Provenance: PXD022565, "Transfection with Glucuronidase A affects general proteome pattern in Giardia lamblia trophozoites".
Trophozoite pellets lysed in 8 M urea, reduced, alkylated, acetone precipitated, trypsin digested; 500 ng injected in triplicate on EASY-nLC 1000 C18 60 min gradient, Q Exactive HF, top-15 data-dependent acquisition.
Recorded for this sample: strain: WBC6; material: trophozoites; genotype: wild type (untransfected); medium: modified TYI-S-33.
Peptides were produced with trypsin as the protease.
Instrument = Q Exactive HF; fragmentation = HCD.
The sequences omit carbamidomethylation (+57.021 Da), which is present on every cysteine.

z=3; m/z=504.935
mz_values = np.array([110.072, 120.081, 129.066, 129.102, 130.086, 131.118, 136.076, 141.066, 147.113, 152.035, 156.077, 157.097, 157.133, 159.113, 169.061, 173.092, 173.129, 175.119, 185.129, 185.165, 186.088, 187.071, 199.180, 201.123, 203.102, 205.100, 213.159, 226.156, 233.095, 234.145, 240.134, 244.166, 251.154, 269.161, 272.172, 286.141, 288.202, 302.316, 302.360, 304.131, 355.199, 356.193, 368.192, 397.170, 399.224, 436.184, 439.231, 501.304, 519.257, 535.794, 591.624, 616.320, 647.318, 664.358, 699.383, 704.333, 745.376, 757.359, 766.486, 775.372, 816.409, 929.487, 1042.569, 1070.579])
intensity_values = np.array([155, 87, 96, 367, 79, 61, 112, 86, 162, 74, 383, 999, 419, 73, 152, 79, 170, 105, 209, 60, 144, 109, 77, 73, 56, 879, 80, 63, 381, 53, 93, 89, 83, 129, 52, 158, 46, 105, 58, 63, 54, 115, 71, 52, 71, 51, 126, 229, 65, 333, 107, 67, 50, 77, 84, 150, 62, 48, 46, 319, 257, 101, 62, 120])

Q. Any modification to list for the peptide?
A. No, nothing to report.

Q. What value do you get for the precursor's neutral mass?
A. The value is 1511.783 Da, the product of (m/z − 1.00728) and 3.

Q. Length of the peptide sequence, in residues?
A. It has 14 residues.

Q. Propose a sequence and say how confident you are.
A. GQGEVLIAEDPKEK
ID confidence: 0.99
Not ruled out: none

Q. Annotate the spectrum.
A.
y1-H2O 129.102
y1-NH3 130.086
y1 147.113
b2-NH3 169.061
b2 186.088
y4++ 251.154
y4 501.304
y5 616.320
y12++ 664.358
y6 745.376
y7 816.409
y8 929.487
y9 1042.569

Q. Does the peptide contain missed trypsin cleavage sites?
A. Cleavage was missed after K12, for a total of 1.

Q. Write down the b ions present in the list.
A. b2.

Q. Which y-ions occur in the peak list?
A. y1, y4, y5, y6, y7, y8, y9 and y12.